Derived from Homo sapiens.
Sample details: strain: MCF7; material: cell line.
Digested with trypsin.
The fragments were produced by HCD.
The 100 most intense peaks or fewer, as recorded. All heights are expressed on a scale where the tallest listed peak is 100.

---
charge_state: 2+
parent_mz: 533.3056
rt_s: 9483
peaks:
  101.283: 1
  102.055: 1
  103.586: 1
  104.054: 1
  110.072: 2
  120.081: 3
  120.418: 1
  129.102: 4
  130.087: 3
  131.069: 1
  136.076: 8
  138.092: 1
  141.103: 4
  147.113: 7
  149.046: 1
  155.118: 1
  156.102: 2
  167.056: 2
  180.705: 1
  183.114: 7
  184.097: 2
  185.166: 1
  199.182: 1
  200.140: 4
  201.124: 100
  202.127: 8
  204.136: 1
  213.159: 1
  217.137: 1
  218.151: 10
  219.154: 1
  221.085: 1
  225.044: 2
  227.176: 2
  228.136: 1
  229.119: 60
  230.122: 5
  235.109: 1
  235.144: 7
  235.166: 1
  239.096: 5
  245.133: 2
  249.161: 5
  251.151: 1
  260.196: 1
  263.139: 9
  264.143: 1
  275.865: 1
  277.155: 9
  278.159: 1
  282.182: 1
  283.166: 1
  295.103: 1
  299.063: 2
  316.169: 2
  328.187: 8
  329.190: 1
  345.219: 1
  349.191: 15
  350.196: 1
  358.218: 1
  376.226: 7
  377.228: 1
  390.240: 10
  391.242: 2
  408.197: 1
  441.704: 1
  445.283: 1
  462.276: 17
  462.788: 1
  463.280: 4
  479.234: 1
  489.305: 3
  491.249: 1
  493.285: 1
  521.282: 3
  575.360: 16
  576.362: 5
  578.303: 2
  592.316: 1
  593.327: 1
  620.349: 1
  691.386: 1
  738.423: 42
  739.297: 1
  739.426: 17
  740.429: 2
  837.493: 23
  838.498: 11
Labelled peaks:
y(1): 147.11
y(2): 218.15
y(3): 349.19
y(4): 462.28
y(5): 575.36
y(6): 738.42
y(7): 837.49
b(2): 229.12
b(3): 328.19
b(4): 491.25
y(1)-H2O: 129.10
y(1)-NH3: 130.09
y(2)-H2O: 200.14
a(2): 201.12
int. LV-CO: 185.17
int. IL-CO: 199.18
int. LV: 213.16
int. LM-CO: 217.14
int. IL: 227.18
int. VY-CO: 235.14
int. LM: 245.13
int. YI-CO: 249.16
int. VY: 263.14
int. YI: 277.16
int. LMA: 316.17
int. ILM: 358.22
int. LVY: 376.23
int. YIL: 390.24
int. LVYI: 489.31
int. YILM: 521.28
imm M: 104.05
imm Y: 136.08
a(2) isotope: 202.13
y(2) isotope: 219.15
b(2) isotope: 230.12
int. VY isotope: 264.14
int. YI isotope: 278.16
b(3) isotope: 329.19
y(3) isotope: 350.20
int. LVY isotope: 377.23
int. YIL isotope: 391.24
y(4) isotope: 463.28
y(5) isotope: 576.36
y(6) isotope: 739.43
y(6) 2nd isotope: 740.43
y(7) isotope: 838.50
Leading candidate: DLVYILMAK (confident, 99%)
Precursor error: +2.5 ppm | Share of listed intensity explained: 89% | Observed mass: 1064.597 Da | Residues the ladder does not order: D1-L2